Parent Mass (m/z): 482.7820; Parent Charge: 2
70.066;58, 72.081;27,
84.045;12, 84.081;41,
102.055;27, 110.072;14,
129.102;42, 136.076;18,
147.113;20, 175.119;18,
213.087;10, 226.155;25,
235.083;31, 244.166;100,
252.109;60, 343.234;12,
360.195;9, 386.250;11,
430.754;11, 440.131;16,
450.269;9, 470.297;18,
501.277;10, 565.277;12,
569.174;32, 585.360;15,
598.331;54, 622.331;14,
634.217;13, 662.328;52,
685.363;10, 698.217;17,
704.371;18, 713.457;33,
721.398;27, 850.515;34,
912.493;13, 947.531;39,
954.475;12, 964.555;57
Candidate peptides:
1) NHKLEVPK [confident, 99%]
Monoisotopic mass: 963.5502 Da; Precursor error: -0.7 ppm; Intensity explained: 65%; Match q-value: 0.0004; From protein: DUF373 family protein (NVIE_017130, A0A060HR39); Precursor neutral mass: 963.549 Da; Stretches of unproven order: L4-E5
Identified fragments:
imm P	70.066
imm V	72.081
imm E-H2O	84.045
imm K-NH3	84.081
imm E	102.055
imm H	110.072
y1-H2O	129.102
y1	147.113
y2-H2O	226.155
b2-NH3	235.083
y2	244.166
b2	252.109
y3	343.234
internal KLEV	470.297
y5	585.360
b5	622.331
b6-NH3	704.371
y6	713.457
b6	721.398
y7	850.515
p	964.555

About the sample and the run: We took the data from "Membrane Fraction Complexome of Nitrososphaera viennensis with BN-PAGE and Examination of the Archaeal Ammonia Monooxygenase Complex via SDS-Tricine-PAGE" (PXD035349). Source species: Nitrososphaera viennensis EN76. Sample conditions: strain: EN76; material: membrane fraction; medium: freshwater medium with ammonium chloride and pyruvate; setting: continuous bioreactor culture; extract: n-dodecyl-beta-D-maltoside solubilised membrane proteins, gel bands. Digestion protease: trypsin. For these measurements the instrument was Q Exactive HF. The peak lists were processed by MaxQuant, which moves fragments of known charge to their 1+ m/z.